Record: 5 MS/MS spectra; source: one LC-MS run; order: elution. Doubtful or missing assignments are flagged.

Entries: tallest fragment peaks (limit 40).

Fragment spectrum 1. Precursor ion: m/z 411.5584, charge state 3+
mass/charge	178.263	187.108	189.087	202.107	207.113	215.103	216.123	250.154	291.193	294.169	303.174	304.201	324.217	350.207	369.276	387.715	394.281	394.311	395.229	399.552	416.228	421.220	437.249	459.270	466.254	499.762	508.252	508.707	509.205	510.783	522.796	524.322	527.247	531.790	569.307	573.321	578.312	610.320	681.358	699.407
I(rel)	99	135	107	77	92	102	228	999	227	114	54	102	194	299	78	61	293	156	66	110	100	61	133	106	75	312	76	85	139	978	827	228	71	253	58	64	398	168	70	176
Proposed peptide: not identified

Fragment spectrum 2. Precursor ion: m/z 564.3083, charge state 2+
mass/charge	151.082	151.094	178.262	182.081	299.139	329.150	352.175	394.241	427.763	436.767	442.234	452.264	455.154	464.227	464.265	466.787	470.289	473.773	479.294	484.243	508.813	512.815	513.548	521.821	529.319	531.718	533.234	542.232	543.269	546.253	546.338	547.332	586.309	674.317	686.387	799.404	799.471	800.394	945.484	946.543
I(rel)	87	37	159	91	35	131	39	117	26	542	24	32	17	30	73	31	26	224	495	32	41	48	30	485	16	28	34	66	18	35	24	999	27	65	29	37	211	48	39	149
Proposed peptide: no confident match

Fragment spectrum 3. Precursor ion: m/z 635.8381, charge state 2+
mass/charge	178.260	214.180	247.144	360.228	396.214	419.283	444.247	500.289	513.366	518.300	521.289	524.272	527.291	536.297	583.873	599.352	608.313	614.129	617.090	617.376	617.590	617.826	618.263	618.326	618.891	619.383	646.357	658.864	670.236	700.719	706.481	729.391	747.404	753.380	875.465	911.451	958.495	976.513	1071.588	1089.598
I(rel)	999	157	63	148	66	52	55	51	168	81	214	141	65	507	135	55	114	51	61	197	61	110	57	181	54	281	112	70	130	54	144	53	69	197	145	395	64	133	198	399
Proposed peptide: VFIGTGATGATLY (very high)
Monoisotopic mass: 1269.6605 Da; Error: +0.9 ppm
Labelled peaks:
- b2, 247.144
- b3, 360.228
- y3, 396.214
- b5-H2O, 500.289
- b5, 518.300
- y5, 524.272
- b7, 646.357
- b8-H2O, 729.391
- b8, 747.404
- y8, 753.380
- b10, 875.465
- y10, 911.451
- b11-H2O, 958.495
- b11, 976.513
- b12-H2O, 1071.588
- b12, 1089.598

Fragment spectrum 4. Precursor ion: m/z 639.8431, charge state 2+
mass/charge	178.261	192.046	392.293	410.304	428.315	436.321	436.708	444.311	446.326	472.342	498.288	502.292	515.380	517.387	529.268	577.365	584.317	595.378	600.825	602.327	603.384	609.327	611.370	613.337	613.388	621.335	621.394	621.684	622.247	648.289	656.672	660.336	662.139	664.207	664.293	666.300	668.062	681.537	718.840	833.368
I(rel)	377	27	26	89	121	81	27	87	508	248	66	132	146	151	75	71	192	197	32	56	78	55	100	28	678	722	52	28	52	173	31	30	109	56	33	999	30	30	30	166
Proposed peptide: no reliable match

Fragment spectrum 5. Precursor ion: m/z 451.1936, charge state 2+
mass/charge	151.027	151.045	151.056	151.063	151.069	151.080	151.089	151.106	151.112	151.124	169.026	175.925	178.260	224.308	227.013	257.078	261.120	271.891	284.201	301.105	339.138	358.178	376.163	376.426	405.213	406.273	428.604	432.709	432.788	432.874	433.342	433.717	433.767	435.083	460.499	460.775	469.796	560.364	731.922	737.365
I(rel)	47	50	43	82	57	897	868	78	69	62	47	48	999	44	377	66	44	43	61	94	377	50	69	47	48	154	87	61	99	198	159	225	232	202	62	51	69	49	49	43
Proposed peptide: no confident match

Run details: The sample was prepared from Homo sapiens. Sample details: material: brain tumor tissue; clinical group: medulloblastoma; extract: HLA class I immunoprecipitation (W6/32). Sample preparation did not include digestion with a protease. Spectra were recorded on Orbitrap Fusion Lumos using CID fragmentation.